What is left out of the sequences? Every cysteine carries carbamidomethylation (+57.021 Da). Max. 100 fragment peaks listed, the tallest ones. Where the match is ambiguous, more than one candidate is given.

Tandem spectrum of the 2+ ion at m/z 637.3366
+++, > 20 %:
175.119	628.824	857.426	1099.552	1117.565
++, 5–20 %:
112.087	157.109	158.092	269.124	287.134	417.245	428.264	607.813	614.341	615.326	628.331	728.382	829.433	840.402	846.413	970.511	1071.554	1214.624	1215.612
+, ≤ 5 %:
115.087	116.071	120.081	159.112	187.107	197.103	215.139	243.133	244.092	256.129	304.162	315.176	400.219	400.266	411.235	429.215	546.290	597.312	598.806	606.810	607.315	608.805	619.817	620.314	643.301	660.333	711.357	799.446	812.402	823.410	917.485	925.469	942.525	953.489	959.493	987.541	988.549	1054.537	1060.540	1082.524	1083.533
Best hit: RGTLWNEIER
Certainty: 0.99
Other possibilities: none
Share of listed intensity explained: 84%
Backbone bonds with an ion: 9 of 9
Species: Homo sapiens
Neutral mass: 1272.659 Da
Residues whose order the peaks leave open: none
Fragment matches:
ion	m/z
y1	175.119
y2	304.162
y3	417.245
y4	546.290
y5	660.333
y6	846.413
y7	959.493
y8	1060.540
y9	1117.565
b3	315.176
b4	428.264
b5	614.341
b6	728.382
b7	857.426
b7 2+	429.215
b8	970.511
b9	1099.552
y1-H2O	157.109
y1-NH3	158.092
y2-NH3	287.134
y3-NH3	400.219
y5-NH3	643.301
b2-NH3	197.103
b4-NH3	411.235
b5-NH3	597.312
b6-NH3	711.357
b7-NH3	840.402
b8-NH3	953.489
b9-NH3	1082.524
a4	400.266
a7	829.433
a9	1071.554
precursor-H2O 2+	628.331
precursor-NH3 2+	628.824
TL internal	215.139
EI internal	243.133
NE internal	244.092
immonium R-NH3	112.087
b9-NH3 13C	1083.533

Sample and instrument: This one is from Homo sapiens. Proteolysis was carried out with trypsin. Fragmentation = HCD.